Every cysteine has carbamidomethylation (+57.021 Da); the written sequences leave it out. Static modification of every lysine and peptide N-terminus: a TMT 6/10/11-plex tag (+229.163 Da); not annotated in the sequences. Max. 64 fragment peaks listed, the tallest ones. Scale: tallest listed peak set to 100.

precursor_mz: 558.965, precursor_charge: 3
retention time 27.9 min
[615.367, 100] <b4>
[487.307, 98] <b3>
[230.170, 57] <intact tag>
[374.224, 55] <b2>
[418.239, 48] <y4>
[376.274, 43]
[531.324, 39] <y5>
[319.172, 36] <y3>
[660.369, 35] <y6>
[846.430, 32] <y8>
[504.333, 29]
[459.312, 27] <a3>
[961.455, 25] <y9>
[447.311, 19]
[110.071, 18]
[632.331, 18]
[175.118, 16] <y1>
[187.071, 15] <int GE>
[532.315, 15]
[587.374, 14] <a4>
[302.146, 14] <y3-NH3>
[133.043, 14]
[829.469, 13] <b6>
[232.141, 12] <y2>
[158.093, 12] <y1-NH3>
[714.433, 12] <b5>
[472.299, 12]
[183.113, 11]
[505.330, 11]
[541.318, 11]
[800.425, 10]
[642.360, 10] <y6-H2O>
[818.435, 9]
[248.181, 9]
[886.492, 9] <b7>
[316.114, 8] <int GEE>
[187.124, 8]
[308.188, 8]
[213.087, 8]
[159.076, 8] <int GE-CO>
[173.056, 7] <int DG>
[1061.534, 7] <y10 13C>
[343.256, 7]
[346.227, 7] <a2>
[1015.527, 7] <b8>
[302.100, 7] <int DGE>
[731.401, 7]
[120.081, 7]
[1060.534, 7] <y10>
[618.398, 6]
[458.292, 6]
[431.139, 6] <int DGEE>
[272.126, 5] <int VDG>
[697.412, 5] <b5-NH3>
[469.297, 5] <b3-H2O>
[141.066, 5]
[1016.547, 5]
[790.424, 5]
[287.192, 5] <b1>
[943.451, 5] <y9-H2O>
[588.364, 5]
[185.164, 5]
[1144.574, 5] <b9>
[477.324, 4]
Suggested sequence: GSIQVDGEELVSGR (prob. 0.99)
Modified residues: only the fixed ones | Formula: C67[13C]4H120N19[15N]O26 | Monoisotopic mass: 1673.8787 Da | Intensity explained: 71% | Bonds covered: 13 of 13 | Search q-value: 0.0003 | Species: Homo sapiens | Order not shown by the fragments: none

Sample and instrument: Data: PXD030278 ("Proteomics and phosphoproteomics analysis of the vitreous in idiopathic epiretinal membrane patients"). Origin (species): Homo sapiens. Conditions of this sample: material: vitreous humor. The peptides result from digestion with trypsin. Instrument used: Orbitrap Exploris 480. Fragmentation used: HCD.